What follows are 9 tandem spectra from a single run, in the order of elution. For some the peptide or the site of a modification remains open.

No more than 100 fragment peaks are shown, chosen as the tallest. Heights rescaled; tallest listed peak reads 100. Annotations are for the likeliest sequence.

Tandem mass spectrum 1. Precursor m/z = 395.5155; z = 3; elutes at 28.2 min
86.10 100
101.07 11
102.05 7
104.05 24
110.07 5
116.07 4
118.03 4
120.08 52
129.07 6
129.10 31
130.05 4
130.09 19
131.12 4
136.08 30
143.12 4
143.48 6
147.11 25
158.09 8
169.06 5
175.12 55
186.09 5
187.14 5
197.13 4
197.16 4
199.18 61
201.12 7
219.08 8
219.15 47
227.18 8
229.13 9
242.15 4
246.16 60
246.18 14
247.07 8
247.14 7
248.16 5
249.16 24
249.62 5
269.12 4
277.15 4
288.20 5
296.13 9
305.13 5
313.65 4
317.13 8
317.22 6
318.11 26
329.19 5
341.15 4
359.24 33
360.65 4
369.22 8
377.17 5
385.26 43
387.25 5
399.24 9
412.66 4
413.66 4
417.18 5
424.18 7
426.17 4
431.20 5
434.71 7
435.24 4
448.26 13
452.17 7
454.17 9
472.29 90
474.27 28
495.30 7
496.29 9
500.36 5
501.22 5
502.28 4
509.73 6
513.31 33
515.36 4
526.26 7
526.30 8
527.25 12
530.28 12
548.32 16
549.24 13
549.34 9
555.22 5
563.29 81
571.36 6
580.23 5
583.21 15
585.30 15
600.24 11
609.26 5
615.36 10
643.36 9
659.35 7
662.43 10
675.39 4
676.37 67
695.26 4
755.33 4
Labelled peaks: 175.12 is y1 | 246.16 is y2 | 359.24 is y3 | 474.27 is y4 | 755.33 is y6 | 434.71 is y7++ | 527.25 is y9++ | 317.13 is b3 | 583.21 is b5 | 158.09 is y1-NH3 | 229.13 is y2-NH3 | 585.30 is y5-NH3 | 555.22 is a5 | 452.17 is internal-GQLE(+23.96) | 86.10 is imm(L/I) | 101.07 is imm(Q) | 104.05 is imm(M)
Shortlist:
1) MGQLEQDIAR, carrying an aluminium ion in place of three protons (+23.958 Da) at an undetermined site, 0.90

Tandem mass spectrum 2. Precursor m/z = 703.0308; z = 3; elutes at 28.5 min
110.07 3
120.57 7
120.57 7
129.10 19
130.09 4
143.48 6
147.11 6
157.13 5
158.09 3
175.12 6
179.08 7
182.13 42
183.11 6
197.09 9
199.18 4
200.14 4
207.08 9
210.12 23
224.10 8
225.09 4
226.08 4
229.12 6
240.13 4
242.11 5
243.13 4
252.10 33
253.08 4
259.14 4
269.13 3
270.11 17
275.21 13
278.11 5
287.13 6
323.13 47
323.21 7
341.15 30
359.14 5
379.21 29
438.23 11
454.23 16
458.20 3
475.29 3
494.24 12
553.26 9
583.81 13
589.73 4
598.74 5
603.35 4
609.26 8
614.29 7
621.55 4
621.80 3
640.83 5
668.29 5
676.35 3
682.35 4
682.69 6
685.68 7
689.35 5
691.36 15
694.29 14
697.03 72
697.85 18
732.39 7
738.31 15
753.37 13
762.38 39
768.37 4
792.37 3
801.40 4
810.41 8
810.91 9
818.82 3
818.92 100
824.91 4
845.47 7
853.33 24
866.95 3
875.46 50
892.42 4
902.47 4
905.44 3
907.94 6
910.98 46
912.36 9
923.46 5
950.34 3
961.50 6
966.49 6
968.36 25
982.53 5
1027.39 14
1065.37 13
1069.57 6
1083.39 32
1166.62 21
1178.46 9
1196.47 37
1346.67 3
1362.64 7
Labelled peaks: 147.11 is y1 | 275.21 is y2 | 475.29 is y4 | 603.35 is y5 | 732.39 is y6 | 845.47 is y7 | 982.53 is y8 | 1069.57 is y9 | 1166.62 is y10 | 583.81 is y10++ | 640.83 is y11++ | 697.85 is y12++ | 762.38 is y13++ | 818.92 is y14++ | 875.46 is y15++ | 910.98 is y16++ | 961.50 is y17++ | 287.13 is b2 | 129.10 is y1-H2O | 130.09 is y1-NH3 | 753.37 is y13-H2O++ | 866.95 is y15-NH3++ | 902.47 is y16-NH3++ | 269.13 is b2-H2O | 270.11 is b2-NH3 | 341.15 is b3-NH3 | 454.23 is b4-NH3 | 810.41 is b7-NH3 | 923.46 is b8-H2O | 907.94 is b16-H2O++ | 158.09 is a1 | 259.14 is a2 | 697.03 is precursor-H2O+++ | 243.13 is internal-IE | 110.07 is imm(H)
Shortlist:
1) (+57.02)-QTAIIENNPSHLEQAEKK, 0.60

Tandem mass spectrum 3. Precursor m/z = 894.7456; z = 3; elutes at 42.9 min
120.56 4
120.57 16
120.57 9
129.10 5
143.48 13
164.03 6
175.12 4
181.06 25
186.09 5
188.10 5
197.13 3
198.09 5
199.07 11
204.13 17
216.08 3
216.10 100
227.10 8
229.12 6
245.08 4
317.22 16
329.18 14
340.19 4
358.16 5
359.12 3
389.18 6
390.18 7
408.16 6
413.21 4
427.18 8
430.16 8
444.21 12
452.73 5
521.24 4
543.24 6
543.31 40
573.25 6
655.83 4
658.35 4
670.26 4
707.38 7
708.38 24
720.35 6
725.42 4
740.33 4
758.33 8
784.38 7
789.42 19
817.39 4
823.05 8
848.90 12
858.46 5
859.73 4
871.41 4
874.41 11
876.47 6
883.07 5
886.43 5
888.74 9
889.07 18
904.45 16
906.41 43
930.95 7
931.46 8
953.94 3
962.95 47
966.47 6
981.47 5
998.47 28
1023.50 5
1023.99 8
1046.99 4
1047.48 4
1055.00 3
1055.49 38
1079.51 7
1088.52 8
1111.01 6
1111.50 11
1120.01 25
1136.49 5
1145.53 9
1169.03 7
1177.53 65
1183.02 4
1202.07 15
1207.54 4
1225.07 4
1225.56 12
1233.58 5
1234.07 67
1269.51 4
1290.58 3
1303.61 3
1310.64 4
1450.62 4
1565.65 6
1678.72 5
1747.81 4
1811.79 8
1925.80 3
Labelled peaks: 204.13 is y2 | 317.22 is y3 | 543.31 is y5 | 789.42 is y7 | 904.45 is y8 | 452.73 is y8++ | 1310.64 is y11 | 655.83 is y11++ | 720.35 is y12++ | 784.38 is y13++ | 848.90 is y14++ | 906.41 is y15++ | 962.95 is y16++ | 998.47 is y17++ | 1055.49 is y18++ | 1120.01 is y19++ | 1177.53 is y20++ | 1234.07 is y21++ | 823.05 is y21+++ | 216.10 is b2 | 329.18 is b3 | 444.21 is b4 | 573.25 is b5 | 758.33 is b7 | 871.41 is b8 | 129.10 is y1-H2O | 725.42 is y7-CH4SO | 886.43 is y8-H2O | 1747.81 is y15-CH4SO | 874.41 is y15-CH4SO++ | 930.95 is y16-CH4SO++ | 953.94 is y16-H2O++ | 966.47 is y17-CH4SO++ | 1023.50 is y18-CH4SO++ | 1111.01 is y19-H2O++ | 1111.50 is y19-NH3++ | 1145.53 is y20-CH4SO++ | 1202.07 is y21-CH4SO++ | 1225.07 is y21-H2O++ | 1225.56 is y21-NH3++ | 198.09 is b2-H2O | 199.07 is b2-NH3 | 427.18 is b4-NH3 | 670.26 is b6-NH3 | 740.33 is b7-H2O | 188.10 is a2 | 888.74 is precursor-H2O+++ | 889.07 is precursor-NH3+++ | 186.09 is internal-NA | 197.13 is internal-VP | 227.10 is internal-PE | 229.12 is internal-LD | 245.08 is internal-DE | 340.19 is internal-PEI | 358.16 is internal-LDE | 359.12 is internal-DEN | 430.16 is internal-DENA | 931.46 is y16-CH4SO++ 13C | 1023.99 is y18-CH4SO++ 13C
Shortlist:
1) SQLDENAIDEQESYRN(+0.98)M(+15.99)VPEIGK, 0.99
PTMs: deamidation on N16 and oxidation on M17 | Molecular formula: C111H176N30O45S | Matched intensity: 76% | Bonds covered: 16 of 22

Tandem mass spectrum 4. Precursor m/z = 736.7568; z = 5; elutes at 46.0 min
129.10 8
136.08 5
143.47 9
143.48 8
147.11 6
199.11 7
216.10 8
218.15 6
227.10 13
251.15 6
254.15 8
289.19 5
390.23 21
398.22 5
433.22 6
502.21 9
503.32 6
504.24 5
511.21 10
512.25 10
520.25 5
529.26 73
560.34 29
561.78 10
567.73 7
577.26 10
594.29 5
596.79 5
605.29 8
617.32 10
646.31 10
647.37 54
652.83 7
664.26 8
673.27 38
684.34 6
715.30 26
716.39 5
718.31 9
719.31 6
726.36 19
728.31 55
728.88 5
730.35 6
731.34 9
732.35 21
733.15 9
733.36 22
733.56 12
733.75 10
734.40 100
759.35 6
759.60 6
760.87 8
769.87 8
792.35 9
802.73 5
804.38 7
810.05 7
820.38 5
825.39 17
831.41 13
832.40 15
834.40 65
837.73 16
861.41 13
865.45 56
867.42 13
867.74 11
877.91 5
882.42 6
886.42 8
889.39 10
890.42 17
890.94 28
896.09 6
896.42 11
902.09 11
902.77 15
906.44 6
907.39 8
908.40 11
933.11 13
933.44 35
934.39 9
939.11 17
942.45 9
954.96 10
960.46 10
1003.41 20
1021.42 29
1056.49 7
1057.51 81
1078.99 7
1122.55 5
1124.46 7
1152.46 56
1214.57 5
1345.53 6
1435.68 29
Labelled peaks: 147.11 is y1 | 218.15 is y2 | 289.19 is y3 | 390.23 is y4 | 503.32 is y5 | 560.34 is y6 | 647.37 is y7 | 734.40 is y8 | 865.45 is y9 | 433.22 is y9++ | 886.42 is b9 | 512.25 is b10++ | 1122.55 is b11 | 561.78 is b11++ | 605.29 is b12++ | 726.36 is b14++ | 769.87 is b15++ | 834.40 is b16++ | 890.94 is b17++ | 594.29 is b17+++ | 954.96 is b18++ | 1214.57 is b22++ | 810.05 is b22+++ | 867.42 is b24+++ | 896.42 is b25+++ | 939.11 is b26+++ | 129.10 is y1-H2O | 716.39 is y8-H2O | 877.91 is y17-NH3++ | 254.15 is b3-H2O | 596.79 is b12-NH3++ | 652.83 is b13-H2O++ | 760.87 is b15-H2O++ | 825.39 is b16-H2O++ | 882.42 is b17-NH3++ | 733.15 is precursor-H2O^5 | 733.36 is precursor-NH3^5 | 733.56 is precursor-NH3^5 13C | 733.75 is precursor-NH3^5 13C2
Shortlist:
1) GTIANDKGEHVSIESEIQSC(+57.02)K(+57.02)STASQMSSGITAAK, 0.70

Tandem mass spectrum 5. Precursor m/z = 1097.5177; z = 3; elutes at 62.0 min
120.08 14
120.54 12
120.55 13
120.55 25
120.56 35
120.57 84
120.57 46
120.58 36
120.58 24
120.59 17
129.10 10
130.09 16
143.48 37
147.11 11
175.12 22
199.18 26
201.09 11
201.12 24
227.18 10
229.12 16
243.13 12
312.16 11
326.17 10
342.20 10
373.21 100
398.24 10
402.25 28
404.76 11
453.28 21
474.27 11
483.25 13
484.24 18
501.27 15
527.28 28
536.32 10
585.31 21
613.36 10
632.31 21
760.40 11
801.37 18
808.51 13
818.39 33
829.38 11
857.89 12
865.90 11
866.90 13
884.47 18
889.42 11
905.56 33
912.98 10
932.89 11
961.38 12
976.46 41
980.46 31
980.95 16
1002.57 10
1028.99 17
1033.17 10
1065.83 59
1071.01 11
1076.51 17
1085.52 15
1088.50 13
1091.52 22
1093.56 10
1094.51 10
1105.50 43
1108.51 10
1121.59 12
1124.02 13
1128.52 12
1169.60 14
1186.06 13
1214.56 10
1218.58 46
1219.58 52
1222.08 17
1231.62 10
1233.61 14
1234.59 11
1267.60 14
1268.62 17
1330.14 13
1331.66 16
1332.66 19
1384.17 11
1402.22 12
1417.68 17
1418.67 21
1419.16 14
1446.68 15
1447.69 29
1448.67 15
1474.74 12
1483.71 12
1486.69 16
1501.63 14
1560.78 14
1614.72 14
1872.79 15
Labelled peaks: 147.11 is y1 | 373.21 is y3 | 501.27 is y4 | 632.31 is y5 | 818.39 is y6 | 889.42 is y7 | 976.46 is y8 | 1105.50 is y9 | 1218.58 is y10 | 1331.66 is y11 | 1446.68 is y12 | 1417.68 is y24++ | 227.18 is b2 | 342.20 is b3 | 980.46 is b17++ | 1330.14 is b23++ | 129.10 is y1-H2O | 130.09 is y1-NH3 | 483.25 is y4-H2O | 484.24 is y4-NH3 | 1214.56 is b10-NH3 | 199.18 is a2 | 1091.52 is precursor-H2O+++ | 1219.58 is y10 13C | 1332.66 is y11 13C
Shortlist:
1) IIDDLENK(+58.01)TMADNAELDIIESAWMQPEK, 0.45

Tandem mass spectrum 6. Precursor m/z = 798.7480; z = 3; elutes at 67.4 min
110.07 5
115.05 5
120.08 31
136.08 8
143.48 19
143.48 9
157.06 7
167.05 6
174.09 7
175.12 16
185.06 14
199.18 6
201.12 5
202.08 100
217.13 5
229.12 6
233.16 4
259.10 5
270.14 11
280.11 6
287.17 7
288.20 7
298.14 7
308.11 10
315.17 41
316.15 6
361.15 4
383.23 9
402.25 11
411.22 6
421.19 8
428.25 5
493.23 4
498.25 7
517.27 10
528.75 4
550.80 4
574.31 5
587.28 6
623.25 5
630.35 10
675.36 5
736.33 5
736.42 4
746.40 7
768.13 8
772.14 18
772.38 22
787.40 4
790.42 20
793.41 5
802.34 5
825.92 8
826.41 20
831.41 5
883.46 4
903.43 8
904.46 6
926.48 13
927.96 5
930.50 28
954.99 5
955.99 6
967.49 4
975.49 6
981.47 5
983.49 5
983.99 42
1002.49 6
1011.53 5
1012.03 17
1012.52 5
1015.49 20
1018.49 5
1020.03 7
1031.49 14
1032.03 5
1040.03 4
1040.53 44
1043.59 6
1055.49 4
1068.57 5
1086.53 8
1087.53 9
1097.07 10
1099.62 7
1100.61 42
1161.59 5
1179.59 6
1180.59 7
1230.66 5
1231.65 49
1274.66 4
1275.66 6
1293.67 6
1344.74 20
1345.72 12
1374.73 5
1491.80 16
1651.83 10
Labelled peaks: 175.12 is y1 | 288.20 is y2 | 402.25 is y3 | 517.27 is y4 | 630.35 is y5 | 930.50 is y7 | 1043.59 is y8 | 1100.61 is y9 | 550.80 is y9++ | 1231.65 is y10 | 1344.74 is y11 | 1491.80 is y12 | 746.40 is y12++ | 1651.83 is y13 | 826.41 is y13++ | 926.48 is y15++ | 983.99 is y16++ | 1040.53 is y17++ | 1097.07 is y18++ | 202.08 is b2 | 315.17 is b3 | 428.25 is b4 | 903.43 is b8 | 975.49 is y16-NH3++ | 1032.03 is y17-NH3++ | 185.06 is b2-NH3 | 298.14 is b3-NH3 | 411.22 is b4-NH3 | 174.09 is a2 | 287.17 is a3 | 201.12 is internal-SI | 229.12 is internal-LD | 280.11 is internal-C(+57.02)F-CO | 308.11 is internal-C(+57.02)F | 316.15 is internal-LDS | 361.15 is internal-SIC(+57.02) | 421.19 is internal-IC(+57.02)F | 120.08 is imm(F)
Shortlist:
1) SNILDSIC(+57.02)FIMGINK(+58.01)LDNIR, 0.40

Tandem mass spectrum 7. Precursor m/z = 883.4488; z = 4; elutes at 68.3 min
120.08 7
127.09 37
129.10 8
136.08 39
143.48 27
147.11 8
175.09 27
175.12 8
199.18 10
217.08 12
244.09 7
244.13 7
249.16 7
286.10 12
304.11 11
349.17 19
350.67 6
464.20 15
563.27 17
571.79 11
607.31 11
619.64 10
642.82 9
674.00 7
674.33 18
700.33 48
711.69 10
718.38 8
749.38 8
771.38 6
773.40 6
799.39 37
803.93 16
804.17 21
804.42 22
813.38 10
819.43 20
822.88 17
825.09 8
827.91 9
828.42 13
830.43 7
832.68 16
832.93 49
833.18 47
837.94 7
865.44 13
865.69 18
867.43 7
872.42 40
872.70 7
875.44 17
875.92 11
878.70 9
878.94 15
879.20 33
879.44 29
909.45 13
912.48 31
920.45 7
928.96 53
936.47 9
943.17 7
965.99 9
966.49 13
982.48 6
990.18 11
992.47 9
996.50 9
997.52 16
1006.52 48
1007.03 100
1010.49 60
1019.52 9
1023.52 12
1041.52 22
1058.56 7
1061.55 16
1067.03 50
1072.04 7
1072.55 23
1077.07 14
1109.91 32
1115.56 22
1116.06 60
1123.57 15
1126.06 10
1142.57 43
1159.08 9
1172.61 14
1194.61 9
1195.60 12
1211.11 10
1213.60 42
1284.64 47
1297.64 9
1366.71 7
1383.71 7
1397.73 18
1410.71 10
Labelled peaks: 147.11 is y1 | 349.17 is y3 | 175.09 is y3++ | 464.20 is y4 | 563.27 is y5 | 700.33 is y6 | 350.67 is y6++ | 799.39 is y7 | 912.48 is y8 | 1041.52 is y9 | 1142.57 is y10 | 571.79 is y10++ | 1213.60 is y11 | 607.31 is y11++ | 1284.64 is y12 | 642.82 is y12++ | 1397.73 is y13 | 1019.52 is y27+++ | 803.93 is y29++++ | 1109.91 is y30+++ | 832.68 is y30++++ | 865.44 is y31++++ | 822.88 is b15++ | 872.42 is b16++ | 928.96 is b17++ | 619.64 is b17+++ | 1010.49 is b18++ | 674.00 is b18+++ | 1067.03 is b19++ | 711.69 is b19+++ | 1123.57 is b20++ | 749.38 is b20+++ | 1159.08 is b21++ | 1194.61 is b22++ | 830.43 is b23+++ | 129.10 is y1-H2O | 244.13 is y2-H2O | 1195.60 is y11-H2O | 920.45 is b17-NH3++ | 878.70 is precursor-H2O++++ | 878.94 is precursor-NH3++++ | 136.08 is imm(Y) | 674.33 is b18+++ 13C | 804.17 is y29++++ 13C | 804.42 is y29++++ 13C2 | 832.93 is y30++++ 13C | 833.18 is y30++++ 13C2 | 865.69 is y31++++ 13C | 879.20 is precursor-NH3++++ 13C | 879.44 is precursor-NH3++++ 13C2
Shortlist:
1) AMN(+0.98)GVTEKDRPSVEEVIYLLAATELVHVDSDK with an M+1 precursor, 0.90
PTMs: deamidation on N3 | Molecular formula: C153H249N39O54S | Matched intensity: 60% | Bonds covered: 20 of 31

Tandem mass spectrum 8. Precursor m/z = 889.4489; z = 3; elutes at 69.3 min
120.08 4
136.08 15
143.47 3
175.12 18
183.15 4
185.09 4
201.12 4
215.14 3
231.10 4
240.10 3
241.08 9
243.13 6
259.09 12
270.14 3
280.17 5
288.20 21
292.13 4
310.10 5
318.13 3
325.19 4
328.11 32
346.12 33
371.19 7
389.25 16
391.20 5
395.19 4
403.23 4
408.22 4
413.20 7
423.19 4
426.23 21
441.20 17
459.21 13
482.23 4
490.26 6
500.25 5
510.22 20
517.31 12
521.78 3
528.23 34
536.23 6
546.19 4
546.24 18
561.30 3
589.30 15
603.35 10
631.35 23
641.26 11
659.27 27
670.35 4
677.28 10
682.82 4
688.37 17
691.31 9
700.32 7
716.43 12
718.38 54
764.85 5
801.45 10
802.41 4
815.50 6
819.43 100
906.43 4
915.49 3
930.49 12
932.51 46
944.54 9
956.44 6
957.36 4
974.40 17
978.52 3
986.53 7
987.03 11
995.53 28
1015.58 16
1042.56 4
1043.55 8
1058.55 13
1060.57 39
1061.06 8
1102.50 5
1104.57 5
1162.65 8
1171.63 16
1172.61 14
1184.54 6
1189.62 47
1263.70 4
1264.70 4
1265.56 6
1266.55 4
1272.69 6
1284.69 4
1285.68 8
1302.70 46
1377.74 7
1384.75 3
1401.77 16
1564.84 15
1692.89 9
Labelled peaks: 175.12 is y1 | 288.20 is y2 | 389.25 is y3 | 517.31 is y4 | 631.35 is y5 | 718.38 is y6 | 819.43 is y7 | 932.51 is y8 | 1060.57 is y9 | 1189.62 is y10 | 1302.70 is y11 | 1401.77 is y12 | 1564.84 is y13 | 1692.89 is y14 | 995.53 is y17++ | 1061.06 is y18++ | 1104.57 is y19++ | 259.09 is b2 | 346.12 is b3 | 459.21 is b4 | 546.24 is b5 | 677.28 is b6 | 1265.56 is b11 | 802.41 is y7-NH3 | 915.49 is y8-NH3 | 1042.56 is y9-H2O | 1043.55 is y9-NH3 | 521.78 is y9-H2O++ | 1284.69 is y11-H2O | 1285.68 is y11-NH3 | 1384.75 is y12-NH3 | 986.53 is y17-H2O++ | 987.03 is y17-NH3++ | 241.08 is b2-H2O | 328.11 is b3-H2O | 441.20 is b4-H2O | 528.23 is b5-H2O | 659.27 is b6-H2O | 956.44 is b9-H2O | 231.10 is a2 | 318.13 is a3 | 185.09 is internal-PS | 201.12 is internal-SL | 215.14 is internal-LT | 243.13 is internal-LE | 292.13 is internal-QY | 371.19 is internal-LEQ | 391.20 is internal-QYV | 426.23 is internal-PSIQ | 589.30 is internal-PSIQY | 688.37 is internal-PSIQYV | 136.08 is imm(Y)
Shortlist:
1) (+42.01)-TDSLSMPSIQYVLEQLTSNQTLR, 0.85
PTMs: acetylation on the N-terminus | Molecular formula: C114H188N30O41S | Matched intensity: 73% | Bonds covered: 19 of 22

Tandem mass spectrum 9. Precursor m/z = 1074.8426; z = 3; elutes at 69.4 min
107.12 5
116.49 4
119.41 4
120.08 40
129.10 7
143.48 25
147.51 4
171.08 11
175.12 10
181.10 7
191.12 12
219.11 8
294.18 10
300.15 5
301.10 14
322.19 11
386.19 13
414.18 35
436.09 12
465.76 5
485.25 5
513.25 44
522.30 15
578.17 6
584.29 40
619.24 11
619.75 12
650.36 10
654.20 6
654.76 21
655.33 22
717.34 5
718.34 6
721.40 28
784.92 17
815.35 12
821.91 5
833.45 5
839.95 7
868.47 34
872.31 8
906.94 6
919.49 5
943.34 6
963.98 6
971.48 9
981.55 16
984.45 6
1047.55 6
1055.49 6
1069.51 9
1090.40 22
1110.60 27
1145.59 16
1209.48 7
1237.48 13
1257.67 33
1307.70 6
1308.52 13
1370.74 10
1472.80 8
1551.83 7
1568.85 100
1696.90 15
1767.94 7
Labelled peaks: 175.12 is y1 | 322.19 is y2 | 522.30 is y4 | 650.36 is y5 | 721.40 is y6 | 868.47 is y7 | 981.55 is y8 | 1110.60 is y9 | 1257.67 is y10 | 1370.74 is y11 | 1568.85 is y13 | 784.92 is y13++ | 1696.90 is y14 | 1767.94 is y15 | 301.10 is b2 | 414.18 is b3 | 513.25 is b4 | 584.29 is b5 | 655.33 is b6 | 815.35 is b7 | 1090.40 is b9 | 1237.48 is b10 | 1308.52 is b11 | 1551.83 is y13-NH3 | 839.95 is y14-H2O++ | 386.19 is a3 | 485.25 is a4 | 1209.48 is a10 | 191.12 is internal-FA-CO | 219.11 is internal-FA | 436.09 is internal-C(+57.02)C(+57.02)D | 120.08 is imm(F)
Shortlist:
1) (+26.02)-C(+57.02)NLVAAC(+57.02)C(+57.02)DFAFAQPTLFELFAQSLFR, 0.90
PTMs: an acetaldehyde adduct on the N-terminus, carbamidomethylation on C1, carbamidomethylation on C7 and carbamidomethylation on C8 | Matched intensity: 72% | Bonds covered: 22 of 26

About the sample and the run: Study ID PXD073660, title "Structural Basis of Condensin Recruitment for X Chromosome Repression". Organism: Caenorhabditis elegans. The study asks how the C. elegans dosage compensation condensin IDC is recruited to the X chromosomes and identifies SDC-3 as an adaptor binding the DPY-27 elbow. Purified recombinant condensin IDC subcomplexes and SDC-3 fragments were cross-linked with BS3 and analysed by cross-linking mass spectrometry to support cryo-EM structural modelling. Sample details: treatment: BS3 cross-linking; dose: 0.5 mM BS3; extract: in-gel trypsin digest of cross-linked bands. The digestion used trypsin. The measurements were made on Orbitrap Ascend.